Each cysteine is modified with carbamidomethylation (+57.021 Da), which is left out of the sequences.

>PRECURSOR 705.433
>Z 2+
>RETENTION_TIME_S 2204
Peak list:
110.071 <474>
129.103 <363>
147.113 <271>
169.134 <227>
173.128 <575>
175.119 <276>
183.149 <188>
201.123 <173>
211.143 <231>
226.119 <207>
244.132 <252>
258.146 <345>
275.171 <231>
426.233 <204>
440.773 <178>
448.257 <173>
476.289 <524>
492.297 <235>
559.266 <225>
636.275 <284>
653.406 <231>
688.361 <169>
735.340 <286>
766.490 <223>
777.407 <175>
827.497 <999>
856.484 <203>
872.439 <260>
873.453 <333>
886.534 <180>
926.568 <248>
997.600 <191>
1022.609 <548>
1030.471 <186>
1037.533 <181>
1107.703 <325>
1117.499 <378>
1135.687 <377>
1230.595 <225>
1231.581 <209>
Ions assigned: 147.113 y1 +K, 275.171 y2 +Q, 653.406 b7, 766.490 b8 +I, 440.773 b9(2+) +N, 476.289 b10(2+) +A, 1022.609 b11 +A, 1135.687 b12 +I, 129.103 y1-H2O, 258.146 y2-NH3, 1107.703 a12
Best hit: RLAAVAAINAAIQK (confidence 99%)
PTMs: none
Calculated mass: 1408.8514 Da
Bond coverage: 7 of 13
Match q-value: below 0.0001
Protein match: Ras GTPase-activating-like protein IQGAP1 (IQGAP1, A0A3Q1MIB0)
Taxon: Bos taurus
Order taken from the database: R1-A7
Likely also present: SLDKDPLLLSGTHVMEGSGR (3+), giving 175.119 y1, 201.123 b2, 636.275 y6, 735.340 y7, 1030.471 y10, 1117.499 y11, 1230.595 y12

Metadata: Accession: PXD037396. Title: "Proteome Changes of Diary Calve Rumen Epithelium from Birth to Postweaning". The origin of the sample is Bos taurus. Recorded for this sample: strain: Holstein; material: rumen epithelium. Proteolysis was carried out with trypsin. Spectra were acquired by HCD fragmentation; the instrument was Q Exactive HF.